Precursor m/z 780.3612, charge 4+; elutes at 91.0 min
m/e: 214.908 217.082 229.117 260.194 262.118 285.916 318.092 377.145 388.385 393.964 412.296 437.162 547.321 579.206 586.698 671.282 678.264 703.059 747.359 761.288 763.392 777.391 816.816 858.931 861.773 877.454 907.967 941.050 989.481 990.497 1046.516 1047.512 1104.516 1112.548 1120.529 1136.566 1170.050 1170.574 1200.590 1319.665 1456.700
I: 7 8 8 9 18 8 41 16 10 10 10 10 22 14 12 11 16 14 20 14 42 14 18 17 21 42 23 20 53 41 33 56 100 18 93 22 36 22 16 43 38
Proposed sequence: AESDDFNVFDNFFLHSKPEDTDTWLK via the M+1 peak
Estimated confidence: 90%
Modified residues: none; Molecular formula: C142H197N33O47; Calculated mass: 3116.4040 Da; Protein: Zinc finger protein 84 (ZNF84, P51523); Location: 153-178; Species: Homo sapiens; Residues the ladder does not order: A1-N7, F9-D10, N11-F12, F13-L14, S16-K17, P18-D20, T21-D22, T23-W24, L25-K26
Annotation: {"217.082": "internal ES", "260.194": "y2+", "262.118": "internal FN", "318.092": "internal SDD", "377.145": "internal DFN", "547.321": "y4+", "747.359": "y18+++", "763.392": "y6+", "858.931": "y14++", "989.481": "y16++", "1104.516": "y9+", "1120.529": "y18++", "1170.050": "y19++", "1319.665": "y11+", "1456.700": "y12+"}

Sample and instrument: Source organism: Homo sapiens. Conditions of this sample: strain: U2OS; treatment: untreated; time: 0 h; extract: His10-SUMO-2 conjugate purification (denaturing). The proteins were cleaved with trypsin. The spectra were recorded with HCD fragmentation.